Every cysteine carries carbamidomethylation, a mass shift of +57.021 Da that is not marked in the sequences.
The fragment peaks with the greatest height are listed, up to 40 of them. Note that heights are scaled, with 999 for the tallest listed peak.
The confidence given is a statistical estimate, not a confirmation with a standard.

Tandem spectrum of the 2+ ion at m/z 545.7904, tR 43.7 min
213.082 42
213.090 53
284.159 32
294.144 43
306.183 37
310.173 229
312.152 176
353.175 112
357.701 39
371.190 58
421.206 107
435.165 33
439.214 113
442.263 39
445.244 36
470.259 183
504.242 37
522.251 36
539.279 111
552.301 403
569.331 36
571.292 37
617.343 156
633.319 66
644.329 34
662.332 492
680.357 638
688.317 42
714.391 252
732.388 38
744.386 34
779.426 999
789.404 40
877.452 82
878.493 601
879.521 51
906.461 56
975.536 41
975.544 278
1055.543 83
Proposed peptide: DPVVQIEYK (70%); else DPVVQLEYK (25%)
Observed mass: 1089.566 Da
Fragment annotation, assuming the first:
- 213.090: b2
- 284.159: a3
- 294.144: b3-H2O
- 310.173: y2
- 312.152: b3
- 371.190: int. QIE
- 421.206: y3-H2O
- 439.214: y3
- 470.259: int. VQIE
- 522.251: b5-NH3
- 539.279: b5
- 552.301: y4
- 680.357: y5
- 779.426: y6
- 878.493: y7
- 975.544: y8

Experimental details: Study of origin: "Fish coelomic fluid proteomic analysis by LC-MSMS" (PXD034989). The sample was digested using trypsin. The peptides were measured on timsTOF Pro.